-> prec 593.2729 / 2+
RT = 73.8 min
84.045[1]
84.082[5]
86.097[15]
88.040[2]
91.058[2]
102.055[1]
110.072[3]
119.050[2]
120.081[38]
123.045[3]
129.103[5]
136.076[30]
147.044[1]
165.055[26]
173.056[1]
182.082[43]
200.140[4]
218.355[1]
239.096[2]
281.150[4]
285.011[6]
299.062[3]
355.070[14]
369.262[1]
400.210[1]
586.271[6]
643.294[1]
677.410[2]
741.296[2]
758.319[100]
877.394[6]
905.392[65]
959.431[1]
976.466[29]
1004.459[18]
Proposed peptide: RGWGEGDFVY [firm]
Mods: none
Monoisotopic mass: 1184.5251 Da
Error: +5.2 ppm
Share of listed intensity explained: 78%
Bonds covered: 6 of 9
Species: Homo sapiens
Neutral mass: 1184.531 Da
Order not shown by the fragments: R1-W3, G4-E5
Peak annotations:
84.045  immonium E-H2O
88.040  immonium D
102.055  immonium E
120.081  immonium F
136.076  immonium Y
173.056  int GD
182.082  y(1)+
281.150  y(2)+
400.210  b(3)+
586.271  b(5)+
643.294  b(6)+
741.296  b(7)-NH3+
758.319  b(7)+
877.394  a(8)+
905.392  b(8)+
976.466  a(9)+
1004.459  b(9)+

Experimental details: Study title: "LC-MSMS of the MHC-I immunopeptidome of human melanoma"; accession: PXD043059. Sample origin: Homo sapiens. Conditions of this sample: extract: MHC class I immunoprecipitated peptides. Note that the peptides were measured with no protease digestion. Mass spectrometer: orbitrap.